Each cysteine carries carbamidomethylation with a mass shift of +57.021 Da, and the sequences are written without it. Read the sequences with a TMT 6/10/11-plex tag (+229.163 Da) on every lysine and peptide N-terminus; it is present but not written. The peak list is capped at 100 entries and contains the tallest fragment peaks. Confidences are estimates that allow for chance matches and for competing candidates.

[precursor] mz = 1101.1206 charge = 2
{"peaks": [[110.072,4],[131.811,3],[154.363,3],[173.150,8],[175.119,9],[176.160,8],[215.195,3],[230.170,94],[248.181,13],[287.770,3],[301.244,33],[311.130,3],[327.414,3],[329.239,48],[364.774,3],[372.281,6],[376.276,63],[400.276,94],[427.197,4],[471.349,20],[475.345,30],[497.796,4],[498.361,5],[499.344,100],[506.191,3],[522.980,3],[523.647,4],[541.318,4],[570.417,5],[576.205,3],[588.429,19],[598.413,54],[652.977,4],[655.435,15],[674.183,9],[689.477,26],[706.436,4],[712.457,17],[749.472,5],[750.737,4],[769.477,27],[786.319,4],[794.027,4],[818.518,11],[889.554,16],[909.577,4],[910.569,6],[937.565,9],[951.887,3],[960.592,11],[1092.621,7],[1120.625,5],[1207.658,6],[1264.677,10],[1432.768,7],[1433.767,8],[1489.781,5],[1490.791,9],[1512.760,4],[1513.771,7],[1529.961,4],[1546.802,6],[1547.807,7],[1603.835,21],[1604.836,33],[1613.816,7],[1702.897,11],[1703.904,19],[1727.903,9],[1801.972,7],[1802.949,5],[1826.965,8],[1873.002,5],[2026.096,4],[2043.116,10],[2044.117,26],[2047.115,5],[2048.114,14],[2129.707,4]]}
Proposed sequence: VAVVGGGPAGSCAAETLVK - almost certain
PTMs: only the fixed ones
Formula: C90[13C]8H167N23[15N]2O29S
Monoisotopic mass: 2200.2291 Da
Intensity explained: 79%
Bond coverage: 17 of 18
Species: Synechococcus elongatus
Precursor neutral mass: 2200.227 Da
What each peak is:
499.344 b3
400.276 b2
230.170 whole tag
376.276 y1
598.413 b4
329.239 b1
301.244 a1
1604.836 y15 13C
475.345 y2
769.477 b7
689.477 y4
1603.835 y15
471.349 a3
1703.904 y16 13C
588.429 y3
712.457 b6
889.554 y6
655.435 b5
818.518 y5
960.592 y7
1702.897 y16
1264.677 y10
1490.791 y13 13C
937.565 b9
1433.767 y12 13C
1613.816 b16
1547.807 y14 13C
1432.768 y12
1513.771 b15 13C
1801.972 y17
372.281 a2
1207.658 y9
1546.802 y14
1120.625 y8
1873.002 y18
1489.781 y13
570.417 y3-18
909.577 a9
1512.760 b15

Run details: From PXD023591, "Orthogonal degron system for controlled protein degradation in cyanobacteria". The biological source of the sample is Synechococcus elongatus PCC 7942 = FACHB-805. The study installs and optimizes an orthogonal degron system for inducible, controlled protein degradation in the cyanobacterium Synechococcus elongatus PCC 7942. Proteome-wide effects were assessed by TMT-labelled quantitative proteomics comparing uninduced cultures with cultures induced for 2 h and 4 h, three replicates each, all multiplexed in one run. The digestion used trypsin.